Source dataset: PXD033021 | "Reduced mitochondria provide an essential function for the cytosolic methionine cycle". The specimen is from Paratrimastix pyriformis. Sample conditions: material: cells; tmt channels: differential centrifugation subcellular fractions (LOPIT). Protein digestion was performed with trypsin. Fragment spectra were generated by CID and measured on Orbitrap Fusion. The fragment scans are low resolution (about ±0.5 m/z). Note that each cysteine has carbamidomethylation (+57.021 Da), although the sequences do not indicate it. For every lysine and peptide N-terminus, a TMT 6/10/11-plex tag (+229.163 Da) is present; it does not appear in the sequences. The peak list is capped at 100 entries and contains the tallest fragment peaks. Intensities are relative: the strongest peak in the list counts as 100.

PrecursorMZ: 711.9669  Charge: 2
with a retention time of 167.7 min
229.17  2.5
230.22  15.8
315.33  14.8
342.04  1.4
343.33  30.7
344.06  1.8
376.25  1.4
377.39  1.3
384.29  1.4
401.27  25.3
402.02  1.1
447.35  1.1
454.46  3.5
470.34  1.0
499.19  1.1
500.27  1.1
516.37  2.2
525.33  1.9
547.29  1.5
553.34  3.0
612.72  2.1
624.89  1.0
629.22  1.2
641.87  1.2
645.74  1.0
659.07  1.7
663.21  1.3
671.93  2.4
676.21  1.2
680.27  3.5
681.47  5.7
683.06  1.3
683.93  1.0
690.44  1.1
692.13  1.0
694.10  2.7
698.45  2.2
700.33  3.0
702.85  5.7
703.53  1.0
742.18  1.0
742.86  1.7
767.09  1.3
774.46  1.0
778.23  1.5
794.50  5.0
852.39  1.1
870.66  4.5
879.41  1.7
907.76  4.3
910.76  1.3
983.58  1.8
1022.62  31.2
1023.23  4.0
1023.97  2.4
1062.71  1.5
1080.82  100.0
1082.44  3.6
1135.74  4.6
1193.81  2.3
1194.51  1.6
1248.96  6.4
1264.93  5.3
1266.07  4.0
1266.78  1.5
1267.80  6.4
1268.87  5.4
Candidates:
1. LPLQLIDLLR, 99%
PTMs: only the fixed ones; Formula: C64[13C]4H120N15[15N]O16; Calculated monoisotopic mass: 1421.9173 Da; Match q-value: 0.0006; Taxon: Paratrimastix pyriformis
Marked peaks: y3 (401.27); y4 (516.37); y7 (870.66); y9 (1080.82); b1 (343.33); b3 (553.34); b4 (681.47); b5 (794.50); b6 (907.76); b7 (1022.62); b8 (1135.74); b9 (1248.96); a1 or y5^2 (315.33)